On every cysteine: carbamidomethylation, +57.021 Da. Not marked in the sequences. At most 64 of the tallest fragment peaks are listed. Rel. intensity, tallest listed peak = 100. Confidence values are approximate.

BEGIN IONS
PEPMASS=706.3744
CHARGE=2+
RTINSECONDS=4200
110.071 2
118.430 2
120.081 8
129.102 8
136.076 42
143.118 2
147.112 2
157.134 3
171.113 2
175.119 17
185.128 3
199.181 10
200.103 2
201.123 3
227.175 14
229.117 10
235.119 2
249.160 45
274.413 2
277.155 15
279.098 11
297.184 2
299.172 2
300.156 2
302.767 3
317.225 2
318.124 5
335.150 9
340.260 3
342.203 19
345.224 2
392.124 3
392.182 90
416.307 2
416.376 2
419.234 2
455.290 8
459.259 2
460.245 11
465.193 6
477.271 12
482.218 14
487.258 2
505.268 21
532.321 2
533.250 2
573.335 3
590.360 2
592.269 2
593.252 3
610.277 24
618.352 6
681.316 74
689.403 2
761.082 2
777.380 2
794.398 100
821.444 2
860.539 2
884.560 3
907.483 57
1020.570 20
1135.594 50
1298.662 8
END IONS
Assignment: IYDLLLAQFCR (0.99)
PTMs: only the fixed ones
Formula: C65H102N16O17S
Theoretical neutral mass: 1410.7330 Da
Bonds covered: 10 of 10
Precursor neutral mass: 1410.734 Da
Residues the ladder does not order: none
Identified fragments: {"y1": 175.12, "y2": 335.15, "y3": 482.22, "y4": 610.28, "y5": 681.32, "y6": 794.40, "y7": 907.48, "y8": 1020.57, "y9": 1135.59, "y10": 1298.66, "b2": 277.16, "b3": 392.18, "b4": 505.27, "b5": 618.35, "y2-NH3": 318.12, "y3-NH3": 465.19, "y4-H2O": 592.27, "y4-NH3": 593.25, "y6-NH3": 777.38, "b4-H2O": 487.26, "a2": 249.16, "a4": 477.27, "a5": 590.36, "LA-CO internal": 157.13, "LA internal": 185.13, "LL-CO internal": 199.18, "AQ internal": 200.10, "DL-CO internal": 201.12, "LL internal": 227.18, "DL internal": 229.12, "YD internal": 279.10, "LLL internal": 340.26, "DLL internal": 342.20, "DLLL internal": 455.29, "imm(F)": 120.08, "imm(Y)": 136.08}

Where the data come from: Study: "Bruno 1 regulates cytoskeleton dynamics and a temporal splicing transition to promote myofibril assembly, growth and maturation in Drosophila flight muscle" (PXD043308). Source species: Drosophila melanogaster. Recorded for this sample: material: flight muscle. The proteins underwent trypsin digestion. Recorded with HCD fragmentation (instrument: Q Exactive HF).